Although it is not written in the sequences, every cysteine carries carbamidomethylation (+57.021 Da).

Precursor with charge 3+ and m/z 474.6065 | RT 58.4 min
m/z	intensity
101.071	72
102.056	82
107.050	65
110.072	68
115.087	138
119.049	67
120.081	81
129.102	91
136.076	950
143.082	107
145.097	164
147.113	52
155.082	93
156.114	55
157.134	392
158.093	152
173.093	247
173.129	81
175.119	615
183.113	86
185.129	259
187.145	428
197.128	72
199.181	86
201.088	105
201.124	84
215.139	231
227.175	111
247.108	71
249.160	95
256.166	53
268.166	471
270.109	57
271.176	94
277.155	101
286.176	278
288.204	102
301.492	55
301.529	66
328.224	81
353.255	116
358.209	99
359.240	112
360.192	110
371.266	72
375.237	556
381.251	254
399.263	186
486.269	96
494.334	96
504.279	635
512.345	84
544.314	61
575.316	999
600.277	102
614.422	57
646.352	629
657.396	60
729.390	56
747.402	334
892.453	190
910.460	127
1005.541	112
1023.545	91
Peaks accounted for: {"imm E": 102.06, "int(AA-CO)": 115.09, "imm Y": 136.08, "int(AA)": 143.08, "int(AT-CO)": 145.10, "int(AT-H2O)": 155.08, "a2": 157.13, "y1-NH3": 158.09, "int(AT)": 173.09, "int(SL-CO)": 173.13, "y1": 175.12, "int(SL-H2O)": 183.11, "b2": 185.13, "int(TI-CO)": 187.15, "int(TI-H2O)": 197.13, "int(IL-CO)": 199.18, "int(AE)": 201.09, "int(SL)": 201.12, "int(TI)": 215.14, "int(IL)": 227.18, "int(LY-CO)": 249.16, "b3-H2O": 268.17, "y2-NH3": 271.18, "int(LY)": 277.16, "b3": 286.18, "y2": 288.20, "int(TIL)": 328.22, "y3-NH3": 358.21, "a4": 371.27, "y3": 375.24, "b4-H2O": 381.25, "b4": 399.26, "y4-H2O": 486.27, "b5-H2O": 494.33, "y4": 504.28, "b5": 512.35, "y5": 575.32, "y6": 646.35, "b6-H2O": 657.40, "y7-H2O": 729.39, "y7": 747.40, "y8-H2O": 892.45, "y8": 910.46, "y9-H2O": 1005.54, "y9": 1023.55}
Top hit: LATILYTAAESLR
Estimated probability: 99%
Other contenders: none
PTMs: none
Chemical formula: C64H108N16O20
Intensity explained: 88%
Protein: Methionine--tRNA ligase (metG, A0ABY6I8N3)
Protein's organism: Streptomyces peucetius
Neutral mass: 1420.798 Da
Order not fixed by the main ion series: L1-A2

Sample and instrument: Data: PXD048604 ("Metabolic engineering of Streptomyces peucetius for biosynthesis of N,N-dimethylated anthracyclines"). The sample under study is from Streptomyces peucetius subsp. caesius. Proteins were digested with trypsin. MS2 spectra: HCD, acquired on Q Exactive HF.